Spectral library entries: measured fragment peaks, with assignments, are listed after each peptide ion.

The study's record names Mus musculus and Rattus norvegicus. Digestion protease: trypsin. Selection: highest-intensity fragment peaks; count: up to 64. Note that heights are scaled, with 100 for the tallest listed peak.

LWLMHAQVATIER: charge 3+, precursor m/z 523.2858
BEGIN PEAKS
m_z 101.071; abundance 6; assignment imm. Q
m_z 102.055; abundance 6; assignment imm. E
m_z 110.071; abundance 42; assignment imm. H
m_z 120.081; abundance 100
m_z 129.102; abundance 18
m_z 130.086; abundance 6
m_z 132.081; abundance 8
m_z 136.075; abundance 10
m_z 141.102; abundance 56
m_z 143.118; abundance 7
m_z 147.113; abundance 6
m_z 159.091; abundance 16; assignment imm. W
m_z 162.091; abundance 8
m_z 169.097; abundance 25
m_z 173.129; abundance 29
m_z 175.119; abundance 22; assignment y1
m_z 181.097; abundance 13
m_z 183.112; abundance 13
m_z 187.086; abundance 11
m_z 199.180; abundance 10
m_z 201.124; abundance 17
m_z 207.113; abundance 28
m_z 209.104; abundance 6
m_z 217.098; abundance 8
m_z 235.108; abundance 11
m_z 238.119; abundance 16
m_z 262.151; abundance 16
m_z 268.165; abundance 15
m_z 269.105; abundance 6
m_z 272.176; abundance 23; assignment a2
m_z 280.166; abundance 8
m_z 300.170; abundance 14; assignment b2
m_z 330.181; abundance 26
m_z 370.705; abundance 6
m_z 379.712; abundance 25
m_z 382.190; abundance 9; assignment internal LMH
m_z 414.217; abundance 8
m_z 423.228; abundance 7
m_z 507.153; abundance 12
m_z 512.779; abundance 21; assignment y9++
m_z 518.294; abundance 8; assignment y4
m_z 526.262; abundance 7
m_z 538.263; abundance 6
m_z 543.287; abundance 28
m_z 552.291; abundance 9
m_z 553.792; abundance 19
m_z 555.294; abundance 17
m_z 564.297; abundance 7
m_z 589.329; abundance 14; assignment y5
m_z 590.324; abundance 36
m_z 591.315; abundance 15
m_z 634.840; abundance 8; assignment y11++
m_z 661.363; abundance 20
m_z 662.349; abundance 11
m_z 680.349; abundance 7
m_z 688.392; abundance 14; assignment y6
m_z 703.379; abundance 7
m_z 758.414; abundance 33
m_z 759.408; abundance 12
m_z 816.456; abundance 21; assignment y7
m_z 845.446; abundance 17
m_z 887.492; abundance 35; assignment y8
m_z 932.479; abundance 9
m_z 1024.552; abundance 12; assignment y9
END PEAKS
Confidence: 99%

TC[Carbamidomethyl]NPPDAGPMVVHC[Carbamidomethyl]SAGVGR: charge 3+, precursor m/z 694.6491
BEGIN PEAKS
m_z 110.072; abundance 14; assignment imm. H
m_z 119.082; abundance 40
m_z 136.076; abundance 17
m_z 145.097; abundance 8
m_z 175.119; abundance 9; assignment y1
m_z 184.108; abundance 11
m_z 186.124; abundance 11
m_z 207.113; abundance 9
m_z 210.025; abundance 12
m_z 213.087; abundance 6; assignment internal PD
m_z 227.048; abundance 12
m_z 232.140; abundance 8; assignment y2
m_z 234.091; abundance 7; assignment a2
m_z 235.108; abundance 10
m_z 262.085; abundance 59; assignment b2
m_z 275.081; abundance 7; assignment internal C[Carbamidomethyl]N
m_z 285.120; abundance 7
m_z 310.140; abundance 10; assignment internal PPD
m_z 349.148; abundance 24
m_z 376.129; abundance 11; assignment b3
m_z 388.232; abundance 6; assignment y4
m_z 399.210; abundance 11
m_z 420.224; abundance 13
m_z 422.199; abundance 11; assignment y8++
m_z 448.220; abundance 12
m_z 477.241; abundance 12
m_z 537.593; abundance 8
m_z 546.300; abundance 13; assignment y6
m_z 569.608; abundance 32; assignment y17+++
m_z 573.287; abundance 6
m_z 576.308; abundance 11
m_z 588.307; abundance 6
m_z 592.839; abundance 6
m_z 596.271; abundance 10
m_z 620.706; abundance 11
m_z 635.315; abundance 7; assignment y12++
m_z 635.807; abundance 6
m_z 641.816; abundance 8
m_z 654.824; abundance 6; assignment y13-H2O++
m_z 655.320; abundance 7; assignment y13-H2O++ 13C
m_z 663.822; abundance 21; assignment y13++
m_z 677.298; abundance 15
m_z 699.339; abundance 19; assignment y14++
m_z 706.330; abundance 26; assignment y7
m_z 748.335; abundance 44; assignment y15-NH3++
m_z 756.856; abundance 12; assignment y15++
m_z 765.361; abundance 10
m_z 805.381; abundance 46; assignment y16++
m_z 806.873; abundance 7
m_z 819.438; abundance 5
m_z 843.393; abundance 32; assignment y8
m_z 853.909; abundance 75; assignment y17++
m_z 854.409; abundance 100; assignment y17++ 13C
m_z 861.423; abundance 43
m_z 864.429; abundance 6
m_z 906.468; abundance 6
m_z 911.424; abundance 9
m_z 942.457; abundance 30; assignment y9
m_z 944.447; abundance 5
m_z 960.483; abundance 7
m_z 1041.524; abundance 10; assignment y10
m_z 1074.529; abundance 9
m_z 1269.615; abundance 10; assignment y12
m_z 1326.645; abundance 8; assignment y13
END PEAKS
Confidence: 99%